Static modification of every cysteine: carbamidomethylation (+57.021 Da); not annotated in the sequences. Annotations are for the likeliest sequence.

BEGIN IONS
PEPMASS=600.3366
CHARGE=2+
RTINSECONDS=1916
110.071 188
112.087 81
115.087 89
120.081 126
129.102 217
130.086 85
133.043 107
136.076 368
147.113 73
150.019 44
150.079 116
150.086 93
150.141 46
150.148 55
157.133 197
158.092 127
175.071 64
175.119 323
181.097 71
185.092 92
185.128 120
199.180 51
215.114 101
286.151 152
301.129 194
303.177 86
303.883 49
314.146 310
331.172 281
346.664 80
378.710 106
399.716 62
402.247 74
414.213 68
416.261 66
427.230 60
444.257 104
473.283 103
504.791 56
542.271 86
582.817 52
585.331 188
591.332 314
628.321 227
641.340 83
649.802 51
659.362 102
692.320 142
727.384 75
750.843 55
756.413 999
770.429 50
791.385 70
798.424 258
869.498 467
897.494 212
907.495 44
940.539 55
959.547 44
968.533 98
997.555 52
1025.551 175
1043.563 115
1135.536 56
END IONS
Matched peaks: 112.087 -> immonium R-NH3; 158.092 -> y1-NH3; 175.071 -> b2; 175.119 -> y1; 215.114 -> y2-NH3; 286.151 -> y3-NH3; 303.177 -> y3; 314.146 -> b3-NH3; 331.172 -> b3; 378.710 -> y7++; 399.716 -> b7++; 402.247 -> y4; 416.261 -> a4; 427.230 -> b4-NH3; 444.257 -> b4; 473.283 -> y5; 504.791 -> y9-NH3++; 591.332 -> precursor-H2O++; 659.362 -> y6; 727.384 -> b6; 756.413 -> y7; 770.429 -> a7; 798.424 -> b7; 869.498 -> y8; 897.494 -> b8; 940.539 -> a9; 968.533 -> b9; 997.555 -> a10; 1025.551 -> b10
Peptide matches: {"SSRLPWAVAGR": "99%"}
Modified residues: none
Molecular formula: C53H86N18O14
Precursor error: +1.3 ppm
Protein: Saccharopine dehydrogenase-like oxidoreductase (SCCPDH, Q8NBX0)
Protein positions: 37-47
Organism: Homo sapiens
Precursor neutral mass: 1198.659 Da
Residues the ladder does not order: none

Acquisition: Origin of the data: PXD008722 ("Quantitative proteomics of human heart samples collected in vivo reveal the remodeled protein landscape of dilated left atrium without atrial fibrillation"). Taxon: Homo sapiens. Conditions of this sample: material: right atrium biopsy; clinical group: mitral valve regurgitation; fraction: 5. Digestion of the proteins employed trypsin. Which instrument and fragmentation? Q Exactive and HCD.